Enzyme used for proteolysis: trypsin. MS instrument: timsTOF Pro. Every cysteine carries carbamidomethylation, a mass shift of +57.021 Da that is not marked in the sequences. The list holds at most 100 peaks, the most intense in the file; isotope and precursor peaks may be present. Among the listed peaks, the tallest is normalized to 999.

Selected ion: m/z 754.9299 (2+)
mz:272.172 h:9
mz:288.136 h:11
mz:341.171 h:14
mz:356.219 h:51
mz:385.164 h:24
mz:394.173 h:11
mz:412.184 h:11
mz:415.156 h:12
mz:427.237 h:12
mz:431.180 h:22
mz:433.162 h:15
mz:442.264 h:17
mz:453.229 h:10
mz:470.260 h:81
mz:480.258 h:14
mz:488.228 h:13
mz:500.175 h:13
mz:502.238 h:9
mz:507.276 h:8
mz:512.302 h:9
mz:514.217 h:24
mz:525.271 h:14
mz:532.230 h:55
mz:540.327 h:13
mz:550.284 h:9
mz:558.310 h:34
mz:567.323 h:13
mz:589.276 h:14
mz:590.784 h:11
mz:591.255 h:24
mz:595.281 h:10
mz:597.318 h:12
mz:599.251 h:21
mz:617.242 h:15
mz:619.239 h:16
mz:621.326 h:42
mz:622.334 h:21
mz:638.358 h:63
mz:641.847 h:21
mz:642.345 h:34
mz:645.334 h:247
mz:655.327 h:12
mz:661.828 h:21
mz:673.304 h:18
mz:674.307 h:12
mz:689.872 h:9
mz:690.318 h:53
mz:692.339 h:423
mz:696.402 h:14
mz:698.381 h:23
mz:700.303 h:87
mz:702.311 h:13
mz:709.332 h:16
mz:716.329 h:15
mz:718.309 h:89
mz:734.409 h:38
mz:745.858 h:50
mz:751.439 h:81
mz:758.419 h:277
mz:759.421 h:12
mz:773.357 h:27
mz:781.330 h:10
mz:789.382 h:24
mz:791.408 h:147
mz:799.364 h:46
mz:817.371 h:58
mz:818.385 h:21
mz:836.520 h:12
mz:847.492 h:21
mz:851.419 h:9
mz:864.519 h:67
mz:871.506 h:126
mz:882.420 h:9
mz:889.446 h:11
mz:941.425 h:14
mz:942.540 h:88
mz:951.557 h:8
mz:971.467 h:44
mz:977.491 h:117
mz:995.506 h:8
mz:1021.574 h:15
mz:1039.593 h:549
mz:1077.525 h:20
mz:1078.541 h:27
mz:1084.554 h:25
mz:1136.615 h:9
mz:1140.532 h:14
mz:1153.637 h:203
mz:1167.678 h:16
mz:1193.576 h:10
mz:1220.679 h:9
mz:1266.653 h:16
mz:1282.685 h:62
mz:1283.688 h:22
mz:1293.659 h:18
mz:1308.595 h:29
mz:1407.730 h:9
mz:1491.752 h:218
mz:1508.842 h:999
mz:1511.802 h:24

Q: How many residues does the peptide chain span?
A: Peptide length = 14 residues.

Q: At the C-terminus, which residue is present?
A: Arginine, i.e. R.

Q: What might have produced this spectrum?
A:
#1 ILENPALLSNTAPR [0.99]

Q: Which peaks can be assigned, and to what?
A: 1508.842 precursor, 1039.593 y10, 758.419 y7, 645.334 y6, 1153.637 y11, 871.506 y8, 942.540 y9, 470.260 b4, 751.439 b7, 864.519 b8, 638.358 b6, 1282.685 y12, 356.219 b3, 621.326 b6-NH3, 734.409 b7-NH3, 558.310 y5, 698.381 y13(2+), 1283.688 y12 isotope, 622.334 b6-NH3 isotope, 641.847 y12(2+), 847.492 b8-NH3, 1021.574 y10-H2O, 567.323 b5, 427.237 y4-NH3, 759.421 y7 isotope, 412.184 internal ENPA, 453.229 b4-NH3, 1220.679 b12-NH3, 272.172 y2, 689.872 y13-NH3(2+), 1136.615 y11-NH3, 550.284 b5-NH3, 951.557 b9

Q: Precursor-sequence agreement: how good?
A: Referenced to the computed m/z of 754.9252, the error is +6.2 ppm.

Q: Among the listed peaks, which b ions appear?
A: b3, b4, b5, b6, b7, b8 and b9.

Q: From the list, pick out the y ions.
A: y2, y5, y6, y7, y8, y9, y10, y11, y12 and y13.